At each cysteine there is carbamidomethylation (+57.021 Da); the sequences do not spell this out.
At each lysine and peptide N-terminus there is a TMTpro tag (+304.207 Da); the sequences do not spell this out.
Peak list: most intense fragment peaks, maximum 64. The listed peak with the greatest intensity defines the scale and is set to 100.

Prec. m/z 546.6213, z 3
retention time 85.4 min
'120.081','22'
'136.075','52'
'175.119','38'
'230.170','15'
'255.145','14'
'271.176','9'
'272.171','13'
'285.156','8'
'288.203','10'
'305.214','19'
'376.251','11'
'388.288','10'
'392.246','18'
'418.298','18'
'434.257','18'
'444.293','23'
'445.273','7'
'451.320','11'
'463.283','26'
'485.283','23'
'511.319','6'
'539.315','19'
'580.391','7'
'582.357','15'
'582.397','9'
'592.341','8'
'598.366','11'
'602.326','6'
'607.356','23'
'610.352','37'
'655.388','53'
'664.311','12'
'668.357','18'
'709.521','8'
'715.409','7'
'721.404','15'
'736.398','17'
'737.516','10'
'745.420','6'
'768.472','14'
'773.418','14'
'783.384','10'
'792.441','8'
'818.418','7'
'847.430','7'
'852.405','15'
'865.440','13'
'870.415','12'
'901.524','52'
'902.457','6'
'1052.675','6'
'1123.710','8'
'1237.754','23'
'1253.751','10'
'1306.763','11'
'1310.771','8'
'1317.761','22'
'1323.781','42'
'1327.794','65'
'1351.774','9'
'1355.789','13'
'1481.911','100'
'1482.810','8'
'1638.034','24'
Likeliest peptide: ASFYEEYGVIR (very strong)
Modifications: only the fixed ones | Chemical formula: C70[13C]7H113N15[15N]2O22 | Precursor error: -0.1 ppm | Cleavages seen: 9 of 10 | Protein match: GDH/6PGL endoplasmic bifunctional protein (H6pd, Q8CFX1) | Species: Mus musculus | Observed mass: 1636.842 Da | Residues whose order the peaks leave open: G8-V9
Fragment ions: Imm-F 120.08; Imm-Y 136.08; y(1) 175.12; y(2)-NH3 271.18; y(2) 288.20; tag ion 305.21; b(1) 376.25; y(4) 444.29; b(2)-H2O 445.27; b(2) 463.28; a(3) 582.36; b(3)-H2O 592.34; y(5) 607.36; b(3) 610.35; y(6) 736.40; a(4) 745.42; b(4) 773.42; y(7)-H2O 847.43; y(7) 865.44; b(5) 902.46
Probable second peptide in the scan: KPAFANLLR (3+, m/z 546.68): y(8) 901.52; b(4) 1052.68; b(5) 1123.71; b(6) 1237.75

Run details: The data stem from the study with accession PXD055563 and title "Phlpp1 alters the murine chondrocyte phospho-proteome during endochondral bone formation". Sampled organism(s): Mus musculus. Experimental condition: material: chondrocytes; extract: total protein (unenriched); fraction: 01. The protease here was trypsin. The instrument in this experiment was Orbitrap Fusion Lumos.